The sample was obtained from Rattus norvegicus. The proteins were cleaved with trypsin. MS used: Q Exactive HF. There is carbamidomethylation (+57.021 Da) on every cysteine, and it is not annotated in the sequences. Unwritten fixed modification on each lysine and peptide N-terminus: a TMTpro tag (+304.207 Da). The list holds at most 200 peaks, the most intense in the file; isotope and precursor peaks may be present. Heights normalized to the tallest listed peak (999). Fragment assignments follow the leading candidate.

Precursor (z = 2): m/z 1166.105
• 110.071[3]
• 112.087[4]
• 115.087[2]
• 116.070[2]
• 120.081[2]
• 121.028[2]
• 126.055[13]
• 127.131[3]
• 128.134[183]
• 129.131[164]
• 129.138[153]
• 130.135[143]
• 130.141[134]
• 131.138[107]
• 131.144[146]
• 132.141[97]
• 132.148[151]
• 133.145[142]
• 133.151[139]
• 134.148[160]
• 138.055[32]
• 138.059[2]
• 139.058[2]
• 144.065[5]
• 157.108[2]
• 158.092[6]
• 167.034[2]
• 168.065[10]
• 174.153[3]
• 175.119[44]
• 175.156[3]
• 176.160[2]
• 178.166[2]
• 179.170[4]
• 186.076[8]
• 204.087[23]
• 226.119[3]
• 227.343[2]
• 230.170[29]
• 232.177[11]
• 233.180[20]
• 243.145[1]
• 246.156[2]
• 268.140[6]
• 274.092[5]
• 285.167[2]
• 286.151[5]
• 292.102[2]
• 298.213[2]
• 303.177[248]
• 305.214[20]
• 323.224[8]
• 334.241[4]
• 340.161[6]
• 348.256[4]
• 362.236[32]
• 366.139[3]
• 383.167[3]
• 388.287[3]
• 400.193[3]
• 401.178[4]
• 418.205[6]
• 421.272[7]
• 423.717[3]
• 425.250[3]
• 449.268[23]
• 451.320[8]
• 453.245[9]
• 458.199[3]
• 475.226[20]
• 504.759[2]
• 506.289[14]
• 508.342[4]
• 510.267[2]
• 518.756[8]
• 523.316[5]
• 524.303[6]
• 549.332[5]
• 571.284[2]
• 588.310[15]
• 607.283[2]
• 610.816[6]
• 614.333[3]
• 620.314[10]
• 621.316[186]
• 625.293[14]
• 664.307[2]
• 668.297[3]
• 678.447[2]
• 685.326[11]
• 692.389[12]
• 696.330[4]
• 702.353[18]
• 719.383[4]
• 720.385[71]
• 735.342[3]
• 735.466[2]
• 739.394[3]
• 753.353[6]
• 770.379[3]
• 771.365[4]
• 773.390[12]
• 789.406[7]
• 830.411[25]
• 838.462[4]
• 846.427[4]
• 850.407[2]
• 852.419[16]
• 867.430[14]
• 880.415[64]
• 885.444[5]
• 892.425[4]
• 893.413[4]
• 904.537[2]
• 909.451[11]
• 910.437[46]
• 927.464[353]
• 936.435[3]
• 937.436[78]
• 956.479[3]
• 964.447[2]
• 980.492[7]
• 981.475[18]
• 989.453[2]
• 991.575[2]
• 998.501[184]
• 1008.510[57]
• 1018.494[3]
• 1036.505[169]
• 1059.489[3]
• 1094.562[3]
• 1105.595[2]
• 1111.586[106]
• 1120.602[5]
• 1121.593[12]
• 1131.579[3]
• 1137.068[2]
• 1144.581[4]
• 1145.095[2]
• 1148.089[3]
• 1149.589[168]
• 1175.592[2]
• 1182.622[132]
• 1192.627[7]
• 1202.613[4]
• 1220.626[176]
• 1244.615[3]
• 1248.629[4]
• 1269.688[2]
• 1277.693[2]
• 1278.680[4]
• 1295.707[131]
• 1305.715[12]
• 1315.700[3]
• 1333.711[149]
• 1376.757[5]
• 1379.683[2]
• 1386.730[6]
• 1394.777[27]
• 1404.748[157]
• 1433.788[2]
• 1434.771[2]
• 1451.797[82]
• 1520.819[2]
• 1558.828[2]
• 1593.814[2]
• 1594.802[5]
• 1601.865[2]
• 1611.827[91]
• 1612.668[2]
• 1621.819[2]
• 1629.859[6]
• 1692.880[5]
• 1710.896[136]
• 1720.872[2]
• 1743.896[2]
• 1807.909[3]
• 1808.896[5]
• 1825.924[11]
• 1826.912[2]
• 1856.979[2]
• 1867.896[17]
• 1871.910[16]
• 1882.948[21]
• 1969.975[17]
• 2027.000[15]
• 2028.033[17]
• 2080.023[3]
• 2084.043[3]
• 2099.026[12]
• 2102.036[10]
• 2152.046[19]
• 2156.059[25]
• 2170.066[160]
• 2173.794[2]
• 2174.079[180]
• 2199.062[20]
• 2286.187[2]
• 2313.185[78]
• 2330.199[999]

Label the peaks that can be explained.
y1 +R = 175.119, y2 +A = 246.156, y3 +G = 303.177, y4 +D = 418.205, y5 +G = 475.226, y6 +L = 588.310, y7 +N = 702.353, y8 +A = 773.390, y9 +G = 830.411, y10 +P = 927.464, y11 +A = 998.501, y12 +L = 1111.586, y13 +A = 1182.622, y14 +L = 1295.707, y15 +V = 1394.777, y16 +G = 1451.797, y17 +C = 1611.827, y18 +V = 1710.896, y19 +D = 1825.924, y20 +G = 1882.948, y21 +S = 1969.975, b1 +G = 362.236, b2 +S = 449.268, b3 +G = 506.289, b4 +D = 621.316, b5 +V = 720.385, b6 +C = 880.415, b7 +G = 937.436, b8 +V = 1036.505, b9 +L = 1149.589, b10 +A = 1220.626, b11 +L = 1333.711, b12 +A = 1404.748, b14 +PG = 1558.828, b15 +A = 1629.859, b16 +N = 1743.896, b17 +L = 1856.979, y1-H2O = 157.108, y1-NH3 = 158.092, y3-H2O = 285.167, y3-NH3 = 286.151, y4-H2O = 400.193, y4-NH3 = 401.178, y5-NH3 = 458.199, y6-NH3 = 571.284, y7-NH3 = 685.326, y10-H2O = 909.451, y10-NH3 = 910.437, y11-H2O = 980.492, y11-NH3 = 981.475, y12-NH3 = 1094.562, y14-H2O = 1277.693, y14-NH3 = 1278.680, y15-H2O = 1376.757, y16-H2O = 1433.788, y16-NH3 = 1434.771, y17-H2O = 1593.814, y17-NH3 = 1594.802, y18-H2O = 1692.880, y19-H2O = 1807.909, y19-NH3 = 1808.896, b8-H2O = 1018.494, b9-H2O = 1131.579, b10-H2O = 1202.613, b11-H2O = 1315.700, b12-H2O = 1386.730, a1 = 334.241, a2 = 421.272, a5 = 692.389, a6 = 852.419, a8 = 1008.510, a9 = 1121.593, a10 = 1192.627, a11 = 1305.715, a15 = 1601.865, APG internal = 226.119, LAL internal = 298.213, PGAN internal = 340.161, PGANL internal = 453.245, PGANLG internal = 510.267, immonium R-NH3 = 112.087, tag ion = 305.214, tag reporter = 127.131, tag reporter = 128.134, tag reporter = 129.131, tag reporter = 129.138, tag reporter = 130.135, tag reporter = 130.141, tag reporter = 131.138, tag reporter = 131.144, tag reporter = 132.141, tag reporter = 132.148, tag reporter = 133.145, tag reporter = 133.151, tag reporter = 134.148, y19 isotope = 1826.912

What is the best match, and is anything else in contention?
GSGDVCGVLALAPGANLGDGAR
Confidence: almost certain, 99%

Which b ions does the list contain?
b1, b2, b3, b4, b5, b6, b7, b8, b9, b10, b11, b12, b14, b15, b16 and b17.

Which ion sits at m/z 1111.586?
m/z 1111.586: y12, the last 12 residues (LAPGANLGDGAR), charge 1+.

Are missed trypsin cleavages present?
Count: 0.

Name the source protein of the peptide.
Probable N-acetyltransferase 14 (Nat14, A6KNQ5), residues 103 to 124.